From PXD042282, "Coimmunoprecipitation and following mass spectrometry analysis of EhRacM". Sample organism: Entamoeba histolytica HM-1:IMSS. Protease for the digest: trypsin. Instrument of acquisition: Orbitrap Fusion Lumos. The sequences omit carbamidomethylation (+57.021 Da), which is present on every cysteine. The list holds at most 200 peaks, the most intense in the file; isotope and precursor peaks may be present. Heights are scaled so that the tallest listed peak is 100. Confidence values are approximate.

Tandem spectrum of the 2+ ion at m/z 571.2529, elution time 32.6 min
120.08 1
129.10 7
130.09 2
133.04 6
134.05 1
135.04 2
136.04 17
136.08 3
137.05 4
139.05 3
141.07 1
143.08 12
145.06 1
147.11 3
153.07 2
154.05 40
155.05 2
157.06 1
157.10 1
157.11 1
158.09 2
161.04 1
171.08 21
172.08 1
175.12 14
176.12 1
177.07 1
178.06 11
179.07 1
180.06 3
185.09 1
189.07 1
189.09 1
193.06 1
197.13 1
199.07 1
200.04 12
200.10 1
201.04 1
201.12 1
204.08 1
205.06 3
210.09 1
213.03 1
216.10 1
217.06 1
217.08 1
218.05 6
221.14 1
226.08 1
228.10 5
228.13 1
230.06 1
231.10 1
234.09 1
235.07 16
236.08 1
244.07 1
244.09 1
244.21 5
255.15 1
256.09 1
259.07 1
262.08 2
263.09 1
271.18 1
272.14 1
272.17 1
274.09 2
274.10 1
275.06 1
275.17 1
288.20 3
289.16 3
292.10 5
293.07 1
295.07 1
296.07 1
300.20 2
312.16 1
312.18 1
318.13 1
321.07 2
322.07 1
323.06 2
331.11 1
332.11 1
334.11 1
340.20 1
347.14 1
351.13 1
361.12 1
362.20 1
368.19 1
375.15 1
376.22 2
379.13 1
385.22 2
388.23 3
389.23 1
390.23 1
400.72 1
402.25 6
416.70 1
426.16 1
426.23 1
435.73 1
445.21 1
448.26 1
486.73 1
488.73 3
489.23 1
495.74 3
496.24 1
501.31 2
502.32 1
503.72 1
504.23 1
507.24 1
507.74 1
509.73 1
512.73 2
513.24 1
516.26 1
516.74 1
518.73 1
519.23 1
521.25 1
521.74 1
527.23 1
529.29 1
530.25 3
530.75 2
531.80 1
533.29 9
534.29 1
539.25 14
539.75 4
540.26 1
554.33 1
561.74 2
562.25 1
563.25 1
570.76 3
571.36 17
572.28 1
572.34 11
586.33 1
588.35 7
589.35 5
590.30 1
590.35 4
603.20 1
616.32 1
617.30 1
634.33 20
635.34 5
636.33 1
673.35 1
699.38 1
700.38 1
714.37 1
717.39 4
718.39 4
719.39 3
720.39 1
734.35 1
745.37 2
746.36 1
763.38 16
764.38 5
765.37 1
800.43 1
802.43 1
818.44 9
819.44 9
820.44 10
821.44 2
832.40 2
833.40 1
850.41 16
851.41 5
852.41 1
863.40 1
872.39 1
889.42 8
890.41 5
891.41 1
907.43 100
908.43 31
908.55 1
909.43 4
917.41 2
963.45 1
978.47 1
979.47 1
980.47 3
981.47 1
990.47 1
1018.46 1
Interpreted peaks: 175.12: y1 | 288.20: y2 | 402.25: y3 | 533.29: y4 | 634.33: y5 | 763.38: y6 | 850.41: y7 | 907.43: y8 | 235.07: b2 | 292.10: b3 | 379.13: b4 | 157.11: y1-H2O | 158.09: y1-NH3 | 271.18: y2-NH3 | 385.22: y3-NH3 | 516.26: y4-NH3 | 616.32: y5-H2O | 617.30: y5-NH3 | 745.37: y6-H2O | 832.40: y7-H2O | 416.70: y7-H2O²⁺ | 889.42: y8-H2O | 445.21: y8-H2O²⁺ | 990.47: y9-CH4SO | 518.73: y9-H2O²⁺ | 171.08: b2-CH4SO | 217.06: b2-H2O | 228.10: b3-CH4SO | 274.09: b3-H2O | 361.12: b4-H2O | 351.13: a4 | 539.25: p-CH4SO²⁺ | 145.06: internal-GS | 177.07: internal-M[Oxidation]G-CO | 189.09: internal-SE-CO | 199.07: internal-SE-H2O | 205.06: internal-M[Oxidation]G | 217.08: internal-SE | 228.13: internal-NI | 231.10: internal-ET | 256.09: internal-GSE-H2O | 274.10: internal-GSE | 318.13: internal-SET | 347.14: internal-TMN | 375.15: internal-GSET | 172.08: b2-CH4SO M+1 | 176.12: y1 M+1 | 236.08: b2 M+1 | 519.23: y9-H2O²⁺ M+1 | 534.29: y4 M+1 | 539.75: p-CH4SO²⁺ M+1 | 540.26: p-CH4SO²⁺ M+2 | 635.34: y5 M+1 | 636.33: y5 M+2 | 764.38: y6 M+1 | 833.40: y7-H2O M+1 | 851.41: y7 M+1 | 852.41: y7 M+2 | 908.43: y8 M+1 | 909.43: y8 M+2
Best match: SM[Oxidation]GSETMNIR
Estimated confidence: near certain, 99%
Chemical formula: C43H76N14O18S2
Theoretical neutral mass: 1140.4903 Da
Precursor mass error: +0.8 ppm
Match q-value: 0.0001
Observed mass: 1140.491 Da
Stretches of unproven order: S1-M2